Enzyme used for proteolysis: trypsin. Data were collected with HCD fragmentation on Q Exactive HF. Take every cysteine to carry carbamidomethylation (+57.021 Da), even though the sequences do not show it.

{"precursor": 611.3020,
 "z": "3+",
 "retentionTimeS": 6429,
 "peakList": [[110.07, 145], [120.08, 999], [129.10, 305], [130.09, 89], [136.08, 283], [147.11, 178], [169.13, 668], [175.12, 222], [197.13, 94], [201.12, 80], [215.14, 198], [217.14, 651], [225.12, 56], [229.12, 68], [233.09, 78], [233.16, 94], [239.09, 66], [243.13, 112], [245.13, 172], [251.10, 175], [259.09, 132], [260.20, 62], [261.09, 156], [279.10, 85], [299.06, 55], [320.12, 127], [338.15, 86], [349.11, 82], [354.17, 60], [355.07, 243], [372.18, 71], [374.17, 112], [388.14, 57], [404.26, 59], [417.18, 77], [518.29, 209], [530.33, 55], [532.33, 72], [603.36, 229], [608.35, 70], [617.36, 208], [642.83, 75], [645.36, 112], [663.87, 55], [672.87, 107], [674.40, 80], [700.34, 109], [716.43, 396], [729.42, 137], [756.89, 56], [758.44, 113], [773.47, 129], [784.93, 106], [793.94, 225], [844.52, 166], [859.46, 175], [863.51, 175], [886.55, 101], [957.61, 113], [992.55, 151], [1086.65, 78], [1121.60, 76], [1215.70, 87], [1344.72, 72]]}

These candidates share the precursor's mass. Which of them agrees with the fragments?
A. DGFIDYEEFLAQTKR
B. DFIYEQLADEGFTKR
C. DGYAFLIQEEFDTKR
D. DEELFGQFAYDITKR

Answer: A
The b and y ions that match come to 12 for A, 3 for B, 2 for C and 2 for D.

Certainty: high
What each peak is:
* 120.08 = Imm-F
* 716.43 = y6
* 136.08 = Imm-Y
* 603.36 = y5
* 175.12 = y1
* 863.51 = y7
* 992.55 = y8
* 320.12 = b3
* 700.34 = y11++
* 1121.60 = y9
* 642.83 = y10++
* 532.33 = y4
* 404.26 = y3
* 756.89 = y12++
Likely also present: IMELEEELKVVGNSLK/3 at m/z 611.00, with y1 147.11, b2 245.13, y2 260.20, b3 374.17, y5 518.29, y6 617.36, y8 844.52, y9 957.61, y10 1086.65, y11 1215.70